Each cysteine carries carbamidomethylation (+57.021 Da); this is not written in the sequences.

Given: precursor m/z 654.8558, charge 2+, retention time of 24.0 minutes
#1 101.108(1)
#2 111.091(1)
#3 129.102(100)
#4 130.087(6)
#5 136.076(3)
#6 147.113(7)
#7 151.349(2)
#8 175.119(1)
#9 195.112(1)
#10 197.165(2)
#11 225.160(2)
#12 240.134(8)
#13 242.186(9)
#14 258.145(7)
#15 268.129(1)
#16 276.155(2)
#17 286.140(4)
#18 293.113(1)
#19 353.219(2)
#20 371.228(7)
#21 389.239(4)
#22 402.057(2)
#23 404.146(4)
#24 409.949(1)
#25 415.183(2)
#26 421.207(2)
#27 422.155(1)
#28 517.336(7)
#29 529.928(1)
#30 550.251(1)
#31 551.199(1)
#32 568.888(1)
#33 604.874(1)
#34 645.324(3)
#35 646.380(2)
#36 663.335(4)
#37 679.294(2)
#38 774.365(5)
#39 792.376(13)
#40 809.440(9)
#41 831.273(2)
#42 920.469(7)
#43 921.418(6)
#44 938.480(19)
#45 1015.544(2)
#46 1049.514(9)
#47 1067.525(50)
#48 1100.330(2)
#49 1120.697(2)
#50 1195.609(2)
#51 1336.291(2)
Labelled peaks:
y1: 147.113
y2: 276.155
y3: 389.239
y4: 517.336
y5: 646.380
y6: 809.440
y7: 938.480
y8: 1067.525
y9: 1195.609
b2: 242.186
b3: 371.228
b5: 663.335
b6: 792.376
b7: 920.469
y1-H2O: 129.102
y1-NH3: 130.087
y2-H2O: 258.145
y8-H2O: 1049.514
b2-NH3: 225.160
b3-H2O: 353.219
b5-H2O: 645.324
b6-H2O: 774.365
b8-H2O: 1015.544
EY internal: 293.113
EEY-H2O internal: 404.146
YEK internal: 421.207
EEY internal: 422.155
KEEY internal: 550.251
EEYE internal: 551.199
imm. K: 101.108
imm. Y: 136.076
Top hit: LKEEYEKLEK
Estimated probability: 99%
Mods: none
Monoisotopic mass: 1307.6973 Da
Matched intensity: 87%
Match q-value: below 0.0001
Observed mass: 1307.697 Da

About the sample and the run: Sample source (organism): Schistosoma mansoni. Experimental condition: material: esophageal fragment; time: adult, 45 days after mouse infection. The proteins were cleaved with trypsin.